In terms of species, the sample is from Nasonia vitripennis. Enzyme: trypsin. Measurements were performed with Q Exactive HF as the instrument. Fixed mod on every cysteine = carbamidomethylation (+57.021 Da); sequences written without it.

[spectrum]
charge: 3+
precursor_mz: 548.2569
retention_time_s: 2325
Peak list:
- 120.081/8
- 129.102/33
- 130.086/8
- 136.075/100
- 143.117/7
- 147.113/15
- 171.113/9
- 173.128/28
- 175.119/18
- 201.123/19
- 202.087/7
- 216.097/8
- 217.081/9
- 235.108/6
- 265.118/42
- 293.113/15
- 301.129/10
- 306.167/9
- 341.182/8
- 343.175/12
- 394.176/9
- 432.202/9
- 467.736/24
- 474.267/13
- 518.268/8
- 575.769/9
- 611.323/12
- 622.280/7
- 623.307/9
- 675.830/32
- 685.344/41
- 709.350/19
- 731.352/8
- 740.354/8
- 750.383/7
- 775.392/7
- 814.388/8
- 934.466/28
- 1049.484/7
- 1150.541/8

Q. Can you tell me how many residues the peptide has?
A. The peptide is 14 residues long.

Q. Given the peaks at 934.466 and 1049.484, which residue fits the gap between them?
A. A residue mass of 115.027, that of aspartate (D), matches the observed gap of 115.018.

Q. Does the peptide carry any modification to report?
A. No, none.

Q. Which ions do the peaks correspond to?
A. 129.102 y1-H2O, 130.086 y1-NH3, 136.075 immonium Y, 147.113 y1, 173.128 internal SL-CO, 201.123 internal SL, 217.081 internal ES, 265.118 a2, 293.113 b2, 394.176 y3, 467.736 y8++, 575.769 y10++, 622.280 y5, 623.307 y11-H2O++, 675.830 y12++, 731.352 y13-H2O++, 740.354 y13++, 750.383 y6, 934.466 y8, 1049.484 y9, 1150.541 y10

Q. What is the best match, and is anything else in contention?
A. YESLTDPSKLDSCK [confident]

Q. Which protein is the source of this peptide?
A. Heat shock protein 83 (A0A7M7J988), residues 57 to 70.

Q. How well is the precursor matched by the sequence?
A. The calculated m/z comes out at 548.2591, for an error of -4.1 ppm.

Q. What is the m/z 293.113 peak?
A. For m/z 293.113, the assignment is b2: the first 2 residues (YE), charge 1+.